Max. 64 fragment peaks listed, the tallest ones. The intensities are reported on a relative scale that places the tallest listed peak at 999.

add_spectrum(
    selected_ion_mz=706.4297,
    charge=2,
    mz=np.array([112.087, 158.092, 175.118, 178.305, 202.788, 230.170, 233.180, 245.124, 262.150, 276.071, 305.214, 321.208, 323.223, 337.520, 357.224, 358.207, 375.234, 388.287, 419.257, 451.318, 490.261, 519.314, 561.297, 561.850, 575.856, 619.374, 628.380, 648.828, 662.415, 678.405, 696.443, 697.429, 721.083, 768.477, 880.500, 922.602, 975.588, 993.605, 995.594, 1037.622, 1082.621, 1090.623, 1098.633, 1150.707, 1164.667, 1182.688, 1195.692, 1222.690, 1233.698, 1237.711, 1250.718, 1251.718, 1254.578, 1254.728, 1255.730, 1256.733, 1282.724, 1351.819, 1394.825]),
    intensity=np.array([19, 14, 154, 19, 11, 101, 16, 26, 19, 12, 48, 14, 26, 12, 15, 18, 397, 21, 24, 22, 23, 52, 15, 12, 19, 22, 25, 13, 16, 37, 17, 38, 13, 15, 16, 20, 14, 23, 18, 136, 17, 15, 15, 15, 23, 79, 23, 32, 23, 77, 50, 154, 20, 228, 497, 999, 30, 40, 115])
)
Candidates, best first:
- [TMTpro]-NK[TMTpro]ADLSR, 99%
Modifications: a TMTpro tag on the N-terminus and a TMTpro tag on K2; Elemental formula: C48[13C]14H108N14[15N]4O18; Theoretical neutral mass: 1410.8440 Da; Mass error: +0.6 ppm; Intensity explained: 28%; Cleavages seen: 6 of 6; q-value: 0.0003; Protein: Serpin H1 (Serpinh1, P19324); Taxon: Mus musculus; Stretches of unproven order: none
Interpreted peaks: {"175.118": "y1", "262.150": "y2", "375.234": "y3", "490.261": "y4", "561.297": "y5", "993.605": "y6", "419.257": "b1", "922.602": "b3", "1037.622": "b4", "519.314": "b4^2", "1150.707": "b5", "575.856": "b5^2", "619.374": "b6^2", "158.092": "y1-NH3", "245.124": "y2-NH3", "357.224": "y3-H2O", "358.207": "y3-NH3", "975.588": "y6-H2O", "697.429": "precursor-H2O^2", "112.087": "immonium R-NH3", "305.214": "cleaved tag"}

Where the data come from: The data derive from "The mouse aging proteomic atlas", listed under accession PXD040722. Sampled organism(s): Mus musculus. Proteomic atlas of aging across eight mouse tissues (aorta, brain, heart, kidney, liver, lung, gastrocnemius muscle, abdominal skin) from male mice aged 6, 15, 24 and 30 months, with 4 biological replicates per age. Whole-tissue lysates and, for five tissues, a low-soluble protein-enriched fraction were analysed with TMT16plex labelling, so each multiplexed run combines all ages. Recorded for this sample: strain: C57BL/6J; genotype: wild type; mixed in run: ages 6, 15, 24 and 30 months. The protease used was trypsin. Instrument for these spectra: Orbitrap Fusion Lumos.